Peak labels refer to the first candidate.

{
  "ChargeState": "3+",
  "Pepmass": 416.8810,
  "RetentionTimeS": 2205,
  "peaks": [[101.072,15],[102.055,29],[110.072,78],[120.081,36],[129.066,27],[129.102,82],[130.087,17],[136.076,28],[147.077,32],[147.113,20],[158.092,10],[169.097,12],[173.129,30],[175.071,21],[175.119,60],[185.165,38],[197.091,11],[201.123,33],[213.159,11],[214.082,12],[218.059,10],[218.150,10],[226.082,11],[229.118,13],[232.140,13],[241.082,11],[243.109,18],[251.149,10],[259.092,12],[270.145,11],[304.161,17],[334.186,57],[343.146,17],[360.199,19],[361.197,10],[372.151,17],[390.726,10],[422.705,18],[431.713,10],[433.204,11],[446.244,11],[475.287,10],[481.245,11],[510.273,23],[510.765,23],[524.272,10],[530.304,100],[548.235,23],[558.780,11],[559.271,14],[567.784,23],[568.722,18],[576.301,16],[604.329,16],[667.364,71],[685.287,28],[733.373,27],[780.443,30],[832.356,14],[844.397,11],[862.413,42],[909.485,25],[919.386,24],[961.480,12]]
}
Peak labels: 147.11 y1, 218.15 y2, 475.29 y4, 604.33 y5, 733.37 y6, 862.41 y7, 431.71 y7^2, 961.48 y8, 481.25 y8^2, 175.07 b2, 129.10 y1-18, 130.09 y1-17, 201.12 y2-17, 844.40 y7-18, 422.71 y7-18^2, 270.15 b3-18, 147.08 a2, 102.06 imm E
Potential peptides: {"SSLVEEEEKAK": "99%"}
Modified residues: none
Calculated mass: 1247.6245 Da
Mass error: -2.7 ppm
Backbone bonds with an ion: 8 of 10
Protein match: Myosin motor domain-containing protein (DPMN_026642, A0A9D4RDQ0)
Position in protein: 906-916
Cleavage: one end was not made by the enzyme

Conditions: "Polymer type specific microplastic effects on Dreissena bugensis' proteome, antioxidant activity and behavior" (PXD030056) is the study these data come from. The biological material was derived from Dreissena rostriformis bugensis. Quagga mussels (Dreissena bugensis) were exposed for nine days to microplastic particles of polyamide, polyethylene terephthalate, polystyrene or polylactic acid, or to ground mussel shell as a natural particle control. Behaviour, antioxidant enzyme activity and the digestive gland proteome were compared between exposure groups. Recorded for this sample: material: digestive gland. The digest was prepared with trypsin. Which instrument? Q Exactive HF-X.